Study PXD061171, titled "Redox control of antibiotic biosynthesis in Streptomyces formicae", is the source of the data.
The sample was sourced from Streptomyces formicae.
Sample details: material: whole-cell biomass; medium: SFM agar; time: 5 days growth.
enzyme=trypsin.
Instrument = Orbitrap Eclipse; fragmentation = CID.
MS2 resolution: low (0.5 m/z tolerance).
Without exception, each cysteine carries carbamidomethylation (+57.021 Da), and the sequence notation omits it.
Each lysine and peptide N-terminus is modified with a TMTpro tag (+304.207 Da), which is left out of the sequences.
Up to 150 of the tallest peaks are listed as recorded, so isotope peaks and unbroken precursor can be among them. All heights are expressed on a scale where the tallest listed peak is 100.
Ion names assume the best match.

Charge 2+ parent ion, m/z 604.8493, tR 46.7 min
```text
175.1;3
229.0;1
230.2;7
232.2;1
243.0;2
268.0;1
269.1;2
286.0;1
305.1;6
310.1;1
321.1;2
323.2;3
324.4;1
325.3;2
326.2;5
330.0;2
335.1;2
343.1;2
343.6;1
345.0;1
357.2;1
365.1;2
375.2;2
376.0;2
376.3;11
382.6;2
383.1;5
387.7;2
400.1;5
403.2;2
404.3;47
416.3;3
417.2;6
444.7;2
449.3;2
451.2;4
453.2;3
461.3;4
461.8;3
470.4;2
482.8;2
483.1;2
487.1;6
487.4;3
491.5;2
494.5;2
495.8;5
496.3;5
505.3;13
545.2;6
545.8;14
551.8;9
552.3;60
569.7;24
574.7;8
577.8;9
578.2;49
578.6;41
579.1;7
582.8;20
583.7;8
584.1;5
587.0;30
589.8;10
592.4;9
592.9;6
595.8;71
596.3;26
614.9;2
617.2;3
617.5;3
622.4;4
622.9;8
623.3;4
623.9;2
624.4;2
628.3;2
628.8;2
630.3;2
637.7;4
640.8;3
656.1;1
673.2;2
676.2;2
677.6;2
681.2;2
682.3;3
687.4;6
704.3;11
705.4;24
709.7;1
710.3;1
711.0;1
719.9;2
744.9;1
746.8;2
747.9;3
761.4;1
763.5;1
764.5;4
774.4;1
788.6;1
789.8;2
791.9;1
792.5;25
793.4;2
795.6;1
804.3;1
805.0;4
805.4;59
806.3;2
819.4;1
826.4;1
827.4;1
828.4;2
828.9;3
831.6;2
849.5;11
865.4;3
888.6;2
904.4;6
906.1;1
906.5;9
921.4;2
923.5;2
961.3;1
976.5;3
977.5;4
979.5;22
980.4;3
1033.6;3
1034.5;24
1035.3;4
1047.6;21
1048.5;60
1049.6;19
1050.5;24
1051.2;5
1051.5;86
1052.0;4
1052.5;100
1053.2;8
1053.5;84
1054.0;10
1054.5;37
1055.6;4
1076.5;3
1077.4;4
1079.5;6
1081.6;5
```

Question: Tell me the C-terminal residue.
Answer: R (arginine).

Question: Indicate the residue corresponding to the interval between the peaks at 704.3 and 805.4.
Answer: That is a gap of 101.1, so it matches threonine (T) (residue mass 101.0).

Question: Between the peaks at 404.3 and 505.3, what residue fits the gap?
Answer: A residue mass of 101.0, that of threonine (T), matches the observed gap of 101.0.

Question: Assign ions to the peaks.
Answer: 175.1 y1, 417.2 y4, 704.3 y7, 805.4 y8, 404.3 b1, 505.3 b2, 592.4 b3, 705.4 b4, 792.5 b5, 849.5 b6, 906.5 b7, 1034.5 b8, 400.1 y4-NH3, 487.4 b2-H2O, 831.6 b6-H2O, 376.3 a1, 595.8 prec-H2O++, 793.4 b5 isotope, 806.3 y8 isotope

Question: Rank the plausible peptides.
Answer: VTSLSGGQR
Assignment confidence: confident, 99%

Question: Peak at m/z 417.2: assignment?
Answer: The peak at m/z 417.2 is the ion y4, which here means the last 4 residues (GGQR), charge 1+.

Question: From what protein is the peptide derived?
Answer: ABC transporter ATP-binding protein (KY5_1710c, A0A291Q5C0), residues 457 to 465 (not unique: other genes encoding it, 1).